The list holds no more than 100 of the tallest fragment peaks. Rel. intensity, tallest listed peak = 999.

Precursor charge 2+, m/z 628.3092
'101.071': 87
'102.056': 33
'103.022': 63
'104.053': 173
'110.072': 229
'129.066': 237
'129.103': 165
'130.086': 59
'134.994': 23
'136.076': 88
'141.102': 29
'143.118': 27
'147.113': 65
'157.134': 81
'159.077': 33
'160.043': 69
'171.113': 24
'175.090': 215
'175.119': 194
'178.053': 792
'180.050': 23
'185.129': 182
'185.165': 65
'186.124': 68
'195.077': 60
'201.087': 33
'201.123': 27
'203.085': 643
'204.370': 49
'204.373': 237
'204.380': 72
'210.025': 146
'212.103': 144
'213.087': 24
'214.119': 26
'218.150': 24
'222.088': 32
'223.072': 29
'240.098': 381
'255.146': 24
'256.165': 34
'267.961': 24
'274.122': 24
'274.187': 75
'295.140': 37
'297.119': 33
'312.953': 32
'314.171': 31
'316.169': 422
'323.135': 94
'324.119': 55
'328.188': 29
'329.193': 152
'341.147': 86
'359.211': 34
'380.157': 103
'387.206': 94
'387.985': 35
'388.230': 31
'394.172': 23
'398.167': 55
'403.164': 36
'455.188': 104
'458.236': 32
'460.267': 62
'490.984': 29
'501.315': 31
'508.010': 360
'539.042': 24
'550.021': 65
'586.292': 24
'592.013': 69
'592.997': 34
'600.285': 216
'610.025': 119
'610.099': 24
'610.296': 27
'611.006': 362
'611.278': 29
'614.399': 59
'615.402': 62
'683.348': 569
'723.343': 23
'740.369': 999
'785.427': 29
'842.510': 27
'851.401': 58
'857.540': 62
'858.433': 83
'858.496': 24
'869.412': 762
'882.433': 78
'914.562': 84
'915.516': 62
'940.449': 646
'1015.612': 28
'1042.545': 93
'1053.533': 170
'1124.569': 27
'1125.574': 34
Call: MALAEGPGAEGPR
Match probability: 0.99
Modifications: none | Theoretical neutral mass: 1254.6027 Da | Error: +0.9 ppm | Cleavages seen: 10 of 12 | Measured neutral mass: 1254.604 Da | Stretches of unproven order: G8-A9, G11-P12
Marked peaks:
101.071 → int. GA-CO
102.056 → immonium E
104.053 → immonium M
129.066 → int. GA
157.134 → int. AL-CO
175.090 → a2+
175.119 → y1+
185.129 → int. AL
201.087 → int. AE
203.085 → b2+
212.103 → int. GPG
255.146 → y2-NH3+
256.165 → int. ALA
314.171 → int. LAE
316.169 → b3+
329.193 → y3+
341.147 → int. EGPG
359.211 → a4+
387.206 → b4+
458.236 → y4+
586.292 → y6+
683.348 → y7+
723.343 → y8-NH3+
740.369 → y8+
851.401 → y9-H2O+
869.412 → y9+
940.449 → y10+
1053.533 → y11+
1124.569 → y12+
1125.574 → y12+ isotope

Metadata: Taxonomy: Homo sapiens. These are HCD spectra.